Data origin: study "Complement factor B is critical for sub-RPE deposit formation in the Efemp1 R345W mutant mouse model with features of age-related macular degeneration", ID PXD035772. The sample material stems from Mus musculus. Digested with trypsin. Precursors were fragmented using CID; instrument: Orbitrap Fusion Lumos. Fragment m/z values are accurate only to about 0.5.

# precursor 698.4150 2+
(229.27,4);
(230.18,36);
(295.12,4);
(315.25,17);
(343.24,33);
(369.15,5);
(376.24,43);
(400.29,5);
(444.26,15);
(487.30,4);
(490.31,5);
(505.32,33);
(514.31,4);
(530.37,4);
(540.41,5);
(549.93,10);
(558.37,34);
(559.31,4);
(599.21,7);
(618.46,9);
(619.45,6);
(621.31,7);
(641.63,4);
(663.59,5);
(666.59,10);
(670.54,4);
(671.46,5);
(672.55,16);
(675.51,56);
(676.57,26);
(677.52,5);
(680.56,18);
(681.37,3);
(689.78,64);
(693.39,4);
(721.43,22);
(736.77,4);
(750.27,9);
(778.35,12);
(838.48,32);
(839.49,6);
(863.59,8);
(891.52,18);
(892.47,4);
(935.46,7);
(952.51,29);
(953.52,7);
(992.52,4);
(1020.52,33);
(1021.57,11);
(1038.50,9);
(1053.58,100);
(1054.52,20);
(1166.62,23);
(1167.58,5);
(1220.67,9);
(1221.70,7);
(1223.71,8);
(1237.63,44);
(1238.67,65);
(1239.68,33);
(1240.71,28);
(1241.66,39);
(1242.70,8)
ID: [TMT6plex]-ITNYGIEK[TMT6plex] (99%)
PTMs: a TMT 6/10/11-plex tag on the N-terminus and a TMT 6/10/11-plex tag on K8 | Chemical formula: C58[13C]8H108N12[15N]2O18 | Theoretical neutral mass: 1394.8175 Da | Mass error: -1.5 ppm | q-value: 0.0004 | From protein: Keratocan (Kera, O35367) | Protein's organism: Mus musculus | Neutral mass: 1394.815 Da
Interpreted peaks:
m/z 315.25: a1
m/z 343.24: b1
m/z 376.24: y1
m/z 444.26: b2
m/z 487.30: y2-H2O
m/z 505.32: y2
m/z 530.37: a3
m/z 540.41: b3-H2O
m/z 558.37: b3
m/z 559.31: b3 M+1
m/z 618.46: y3
m/z 675.51: y4
m/z 676.57: y4 M+1
m/z 689.78: p-H2O++
m/z 693.39: a4
m/z 721.43: b4
m/z 778.35: b5
m/z 838.48: y5
m/z 839.49: y5 M+1
m/z 863.59: a6
m/z 891.52: b6
m/z 892.47: b6 M+1
m/z 935.46: y6-NH3
m/z 952.51: y6
m/z 953.52: y6 M+1
m/z 992.52: a7
m/z 1020.52: b7
m/z 1021.57: b7 M+1
m/z 1053.58: y7
m/z 1054.52: y7 M+1